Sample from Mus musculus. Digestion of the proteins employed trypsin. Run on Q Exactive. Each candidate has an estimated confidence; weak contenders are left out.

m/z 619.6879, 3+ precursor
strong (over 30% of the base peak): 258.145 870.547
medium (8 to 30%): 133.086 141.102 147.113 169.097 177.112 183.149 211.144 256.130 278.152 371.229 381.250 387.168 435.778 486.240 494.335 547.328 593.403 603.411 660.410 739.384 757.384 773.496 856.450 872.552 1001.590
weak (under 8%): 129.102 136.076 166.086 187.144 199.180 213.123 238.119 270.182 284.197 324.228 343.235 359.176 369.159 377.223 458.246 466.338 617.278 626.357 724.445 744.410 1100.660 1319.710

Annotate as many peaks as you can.
147.113 is y1; 278.152 is y2; 377.223 is y3; 547.328 is y5; 660.410 is y6; 773.496 is y7; 870.547 is y8; 435.778 is y8++; 1001.590 is y9; 1100.660 is y10; 258.145 is b3; 371.229 is b4; 626.357 is b7; 757.384 is b8; 856.450 is b9; 129.102 is y1-H2O; 739.384 is b8-H2O; 343.235 is a4; 141.102 is internal PA-CO; 169.097 is internal PA; 183.149 is internal LP-CO; 211.144 is internal LP; 238.119 is internal PAS-H2O; 256.130 is internal PAS; 270.182 is internal GLV; 284.197 is internal GLL; 324.228 is internal LLP; 381.250 is internal GLLP; 387.168 is internal PASM; 486.240 is internal PASMV; 494.335 is internal PLLGL; 593.403 is internal PLLGLV; 617.278 is internal PASMVM

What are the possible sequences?
SGLLPASMVMPLLGLVMK
Match confidence: 0.99

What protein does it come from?
Dolichol kinase (Dolk, Q8R2Y3), residues 77 to 94.

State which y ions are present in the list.
y1, y2, y3, y5, y6, y7, y8, y9 and y10.

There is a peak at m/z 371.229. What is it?
The m/z 371.229 peak is b4, meaning the first 4 residues (SGLL), charge 1+.

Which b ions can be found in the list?
b3, b4, b7, b8 and b9.